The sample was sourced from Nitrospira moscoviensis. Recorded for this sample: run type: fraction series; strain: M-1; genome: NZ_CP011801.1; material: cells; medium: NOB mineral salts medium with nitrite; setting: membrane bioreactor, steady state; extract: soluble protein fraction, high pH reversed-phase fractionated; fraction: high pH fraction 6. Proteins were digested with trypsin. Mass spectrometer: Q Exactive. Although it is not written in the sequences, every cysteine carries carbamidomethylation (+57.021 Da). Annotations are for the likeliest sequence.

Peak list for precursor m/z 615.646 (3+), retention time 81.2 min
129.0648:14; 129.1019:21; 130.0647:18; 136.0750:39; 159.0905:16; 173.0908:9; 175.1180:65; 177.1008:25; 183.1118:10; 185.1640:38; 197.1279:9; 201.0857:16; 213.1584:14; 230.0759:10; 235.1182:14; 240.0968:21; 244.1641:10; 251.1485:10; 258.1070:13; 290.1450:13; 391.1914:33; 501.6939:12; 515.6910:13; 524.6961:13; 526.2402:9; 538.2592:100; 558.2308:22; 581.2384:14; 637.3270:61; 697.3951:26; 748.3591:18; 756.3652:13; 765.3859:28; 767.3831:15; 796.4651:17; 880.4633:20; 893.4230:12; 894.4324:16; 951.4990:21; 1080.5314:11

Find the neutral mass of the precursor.
(m/z − 1.00728) × 3 = 1843.916 Da.

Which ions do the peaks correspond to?
y(1) +R (175.1180), y(2) +D (290.1450), y(3) +T (391.1914), y(4) +F (538.2592), y(5) +V (637.3270), y(6) +Q (765.3859), y(7) +E (894.4324), b(5) (526.2402), b(8) +LAG (767.3831), b(9) +L (880.4633), b(10) +A (951.4990), y(6)-NH3 (748.3591), a(2) (177.1008), int. AG (129.0648), int. AE-CO (173.0908), int. AE (201.0857), int. PH (235.1182), int. EQ-H2O (240.0968), int. HL (251.1485), int. EQ (258.1070)

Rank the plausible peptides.
GFSPHLAGLAEQVFTDR
Confidence in the match: very strong, 99%
Alternative assignments: none

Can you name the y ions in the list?
y1, y2, y3, y4, y5, y6 and y7.

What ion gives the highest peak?
m/z: 538.2592 | Ion: y(4) | Description: the last 4 residues (FTDR), charge 1+

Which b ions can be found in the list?
b5, b8, b9 and b10.

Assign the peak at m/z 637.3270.
For m/z 637.3270, the assignment is y(5): the last 5 residues (VFTDR), charge 1+.